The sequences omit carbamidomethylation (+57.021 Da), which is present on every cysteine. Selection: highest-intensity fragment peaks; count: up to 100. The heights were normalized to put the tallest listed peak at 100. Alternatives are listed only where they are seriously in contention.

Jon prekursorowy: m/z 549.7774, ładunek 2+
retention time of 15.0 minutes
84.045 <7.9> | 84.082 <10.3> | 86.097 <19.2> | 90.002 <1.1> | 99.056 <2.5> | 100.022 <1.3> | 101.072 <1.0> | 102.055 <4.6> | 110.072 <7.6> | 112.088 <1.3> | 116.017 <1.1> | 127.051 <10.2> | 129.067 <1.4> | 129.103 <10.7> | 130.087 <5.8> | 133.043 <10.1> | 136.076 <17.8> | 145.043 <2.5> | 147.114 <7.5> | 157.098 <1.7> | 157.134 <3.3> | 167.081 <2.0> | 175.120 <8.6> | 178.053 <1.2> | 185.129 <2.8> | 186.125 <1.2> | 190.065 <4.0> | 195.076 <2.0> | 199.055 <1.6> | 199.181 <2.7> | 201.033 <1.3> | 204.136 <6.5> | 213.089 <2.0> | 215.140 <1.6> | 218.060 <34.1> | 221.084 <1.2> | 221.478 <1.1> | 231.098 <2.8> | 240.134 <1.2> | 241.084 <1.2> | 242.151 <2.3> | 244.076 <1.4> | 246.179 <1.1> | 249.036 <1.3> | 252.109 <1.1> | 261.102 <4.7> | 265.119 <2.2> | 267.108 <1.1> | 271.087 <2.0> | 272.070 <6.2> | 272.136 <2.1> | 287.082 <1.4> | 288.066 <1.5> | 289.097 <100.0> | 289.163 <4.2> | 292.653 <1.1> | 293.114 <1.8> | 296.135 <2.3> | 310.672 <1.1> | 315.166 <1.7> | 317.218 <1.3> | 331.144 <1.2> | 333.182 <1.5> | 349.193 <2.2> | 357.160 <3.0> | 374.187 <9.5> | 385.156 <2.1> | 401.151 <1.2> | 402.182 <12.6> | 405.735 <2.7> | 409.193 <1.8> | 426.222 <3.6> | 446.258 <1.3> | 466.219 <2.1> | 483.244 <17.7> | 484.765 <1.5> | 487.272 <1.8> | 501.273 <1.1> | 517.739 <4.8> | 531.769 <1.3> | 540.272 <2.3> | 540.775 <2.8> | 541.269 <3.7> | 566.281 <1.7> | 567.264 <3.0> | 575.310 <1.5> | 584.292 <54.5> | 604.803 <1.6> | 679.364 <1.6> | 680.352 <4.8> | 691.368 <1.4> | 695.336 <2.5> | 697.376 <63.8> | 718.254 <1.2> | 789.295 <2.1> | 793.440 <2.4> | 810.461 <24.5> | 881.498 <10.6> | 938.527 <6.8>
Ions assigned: 289.097 b3; 697.376 y6; 584.292 y5; 218.060 b2; 810.461 y7; 86.097 immonium L/I; 483.244 y4; 402.182 b4; 881.498 y8; 133.043 a1; 374.187 a4; 175.120 y1; 110.072 immonium H; 938.527 y9; 680.352 y6-NH3; 261.102 a3; 289.163 y2; 190.065 a2; 541.269 precursor-NH3 2+; 426.222 y3; 157.134 int AI-CO; 567.264 y5-NH3; 185.129 int AI; 540.775 precursor-H2O 2+; 405.735 y7 2+; 793.440 y7-NH3; 242.151 int GAI; 296.135 int TGH; 349.193 y6 2+; 466.219 y4-NH3; 272.136 y2-NH3; 271.087 b3-H2O; 409.193 y3-NH3; 566.281 y5-H2O; 215.140 int IT; 679.364 y6-H2O; 129.067 int GA; 112.088 immonium R-NH3; 252.109 int HN; 292.653 y5 2+; 101.072 int GA-CO
Proposed peptide: CGAIITGHNR (confidence 0.99)
Elemental formula: C44H75N17O14S; Intensity explained: 73%; Source protein: adenosine kinase (FUG_LOCUS245057, A0A4U9ETQ3); Observed mass: 1097.540 Da; Order not fixed by the main ion series: none

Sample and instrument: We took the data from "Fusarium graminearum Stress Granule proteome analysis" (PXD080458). Source species: Fusarium graminearum. Experimental condition: extract: stress granule-enriched fraction. Proteins were subjected to digestion with trypsin. Instrument of acquisition: Q Exactive.